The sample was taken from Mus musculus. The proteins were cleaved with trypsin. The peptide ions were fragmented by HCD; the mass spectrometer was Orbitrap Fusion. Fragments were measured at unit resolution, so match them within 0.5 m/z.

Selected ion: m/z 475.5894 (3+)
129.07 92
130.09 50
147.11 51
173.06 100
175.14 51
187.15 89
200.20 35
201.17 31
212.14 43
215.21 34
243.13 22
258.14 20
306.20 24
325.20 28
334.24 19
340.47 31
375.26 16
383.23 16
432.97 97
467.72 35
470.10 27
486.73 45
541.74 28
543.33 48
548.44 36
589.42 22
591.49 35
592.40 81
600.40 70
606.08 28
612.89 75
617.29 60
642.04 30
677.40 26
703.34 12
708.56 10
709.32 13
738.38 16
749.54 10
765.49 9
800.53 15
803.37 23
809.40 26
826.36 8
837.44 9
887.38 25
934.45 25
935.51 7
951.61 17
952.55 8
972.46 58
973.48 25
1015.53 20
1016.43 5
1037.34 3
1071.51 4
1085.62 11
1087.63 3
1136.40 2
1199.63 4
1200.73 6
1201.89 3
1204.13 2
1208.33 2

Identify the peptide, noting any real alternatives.
AGPNIYELRTYK (0.99)

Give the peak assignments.
b2: 129.07
y1: 147.11
y7 3+: 325.20
y10 3+: 432.97
y7 2+: 486.73
y8 2+: 543.33
y9 2+: 600.40
y11 2+: 677.40
y6: 809.40
y7: 972.46
y7 13C: 973.48
y8: 1085.62
a10: 1087.63
y9: 1199.63

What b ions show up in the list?
b2.

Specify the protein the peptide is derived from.
Protein NipSnap homolog 1 (Nipsnap1, O55125), residues 180 to 191.

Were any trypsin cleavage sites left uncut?
1 (after R9).